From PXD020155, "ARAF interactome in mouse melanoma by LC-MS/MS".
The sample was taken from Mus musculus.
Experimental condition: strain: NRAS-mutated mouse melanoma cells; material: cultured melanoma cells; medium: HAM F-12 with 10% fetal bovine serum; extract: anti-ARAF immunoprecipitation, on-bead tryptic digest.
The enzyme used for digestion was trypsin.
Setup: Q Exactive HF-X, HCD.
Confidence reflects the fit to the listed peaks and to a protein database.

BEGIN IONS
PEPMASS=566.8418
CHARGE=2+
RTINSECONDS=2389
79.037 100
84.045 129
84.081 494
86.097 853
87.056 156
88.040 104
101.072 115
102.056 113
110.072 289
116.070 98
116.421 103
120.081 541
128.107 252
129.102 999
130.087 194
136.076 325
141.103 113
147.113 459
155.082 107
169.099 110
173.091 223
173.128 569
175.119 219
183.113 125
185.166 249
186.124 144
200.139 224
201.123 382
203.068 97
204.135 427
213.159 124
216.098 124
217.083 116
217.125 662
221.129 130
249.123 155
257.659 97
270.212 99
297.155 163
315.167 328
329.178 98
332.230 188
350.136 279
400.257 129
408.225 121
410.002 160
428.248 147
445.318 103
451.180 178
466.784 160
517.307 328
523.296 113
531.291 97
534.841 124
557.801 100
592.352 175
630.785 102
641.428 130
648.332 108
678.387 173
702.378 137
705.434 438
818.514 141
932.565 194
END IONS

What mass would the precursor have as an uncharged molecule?
A neutral mass of 1131.669 Da follows from (m/z − 1.00728) × 2.

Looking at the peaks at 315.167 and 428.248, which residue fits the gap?
Subtraction gives 113.081, which matches the residue mass of leucine or isoleucine (L/I) (113.084).

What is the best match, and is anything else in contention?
{"VTNLLM(ox)LKGK": "99%"}

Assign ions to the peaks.
y_1 at 147.11; y_2 at 204.14; y_3 at 332.23; y_4 at 445.32; y_5 at 592.35; y_6 at 705.43; y_7 at 818.51; y_8 at 932.57; y_8++ at 466.78; y_9++ at 517.31; b_2 at 201.12; b_3 at 315.17; b_4 at 428.25; y_1-H2O at 129.10; y_1-NH3 at 130.09; y_2-H2O at 186.12; b_2-H2O at 183.11; b_3-H2O at 297.16; a_2 at 173.13; a_4 at 400.26; precursor-CH4SO++ at 534.84; imm. K-NH3 at 84.08; imm. L/I at 86.10; imm. N at 87.06

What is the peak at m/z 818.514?
The peak at m/z 818.514 belongs to y_7, i.e. the last 7 residues (LLMLKGK), charge 1+.

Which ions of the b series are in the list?
b2, b3 and b4.

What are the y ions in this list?
y1, y2, y3, y4, y5, y6, y7, y8 and y9.

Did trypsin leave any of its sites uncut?
1, on the C-terminal side of K8.